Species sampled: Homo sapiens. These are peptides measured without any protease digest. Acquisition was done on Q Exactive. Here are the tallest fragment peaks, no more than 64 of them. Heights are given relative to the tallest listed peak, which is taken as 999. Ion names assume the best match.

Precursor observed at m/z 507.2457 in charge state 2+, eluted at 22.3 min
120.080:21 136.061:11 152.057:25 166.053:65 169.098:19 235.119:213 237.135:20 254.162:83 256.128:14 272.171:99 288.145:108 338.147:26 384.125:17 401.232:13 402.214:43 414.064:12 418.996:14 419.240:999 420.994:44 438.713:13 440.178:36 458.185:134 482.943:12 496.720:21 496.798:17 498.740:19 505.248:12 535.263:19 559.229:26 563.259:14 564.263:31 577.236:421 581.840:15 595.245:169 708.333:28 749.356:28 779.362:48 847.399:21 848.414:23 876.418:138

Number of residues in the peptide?
Its length is 9 residues.

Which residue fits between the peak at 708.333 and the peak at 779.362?
The residue matching the gap of 71.029 is alanine (A), residue mass 71.037.

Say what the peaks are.
| m/z | ion |
|---|---|
| 419.240 | y3 |
| 708.333 | y6 |
| 779.362 | y7 |
| 876.418 | y8 |
| 438.713 | y8^2+ |
| 235.119 | b2 |
| 595.245 | b6 |
| 401.232 | y3-18 |
| 402.214 | y3-17 |
| 288.145 | b3-18 |
| 577.236 | b6-18 |
| 169.098 | PA internal |
| 254.162 | PR internal |
| 256.128 | PAS internal |
| 458.185 | PASSD internal |
| 120.080 | immonium F |

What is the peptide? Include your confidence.
HPASSDPRF 0.99

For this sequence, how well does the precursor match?
The deviation from the calculated m/z of 507.2436 is +4.1 ppm.

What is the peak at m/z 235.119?
At m/z 235.119 the ion is b2, which denotes the first 2 residues (HP), charge 1+.